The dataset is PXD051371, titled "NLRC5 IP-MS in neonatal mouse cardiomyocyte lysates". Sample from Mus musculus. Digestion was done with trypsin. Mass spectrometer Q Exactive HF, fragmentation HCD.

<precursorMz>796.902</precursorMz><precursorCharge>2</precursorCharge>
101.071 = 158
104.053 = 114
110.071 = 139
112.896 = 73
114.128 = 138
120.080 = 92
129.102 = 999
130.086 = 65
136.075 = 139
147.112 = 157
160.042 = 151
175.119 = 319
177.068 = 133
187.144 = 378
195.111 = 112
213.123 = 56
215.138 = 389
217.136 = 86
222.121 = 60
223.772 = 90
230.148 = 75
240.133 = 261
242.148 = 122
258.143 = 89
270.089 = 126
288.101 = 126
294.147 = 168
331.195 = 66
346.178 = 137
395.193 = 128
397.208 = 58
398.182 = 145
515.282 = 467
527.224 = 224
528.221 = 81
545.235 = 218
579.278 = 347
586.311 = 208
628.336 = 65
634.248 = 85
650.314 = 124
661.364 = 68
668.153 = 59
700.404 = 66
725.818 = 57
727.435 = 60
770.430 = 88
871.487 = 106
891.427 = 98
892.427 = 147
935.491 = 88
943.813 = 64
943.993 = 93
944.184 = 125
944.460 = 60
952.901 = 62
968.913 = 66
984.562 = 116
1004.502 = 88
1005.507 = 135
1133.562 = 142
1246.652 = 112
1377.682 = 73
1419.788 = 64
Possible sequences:
  (+27.99)-MQKEITALAPSTM(+15.99)K, probability 0.65
Neutral mass: 1591.789 Da
Peak assignments:
147.11	y1
294.15	y2
395.19	y3
579.28	y5
650.31	y6
935.49	y9
160.04	b1
288.10	b2
545.24	b4
129.10	y1-H2O
130.09	y1-NH3
230.15	y2-CH4SO
331.20	y3-CH4SO
515.28	y5-CH4SO
871.49	y9-CH4SO
984.56	y10-CH4SO
270.09	b2-H2O
398.18	b3-H2O
527.22	b4-H2O
101.07	imm(Q)
104.05	imm(M)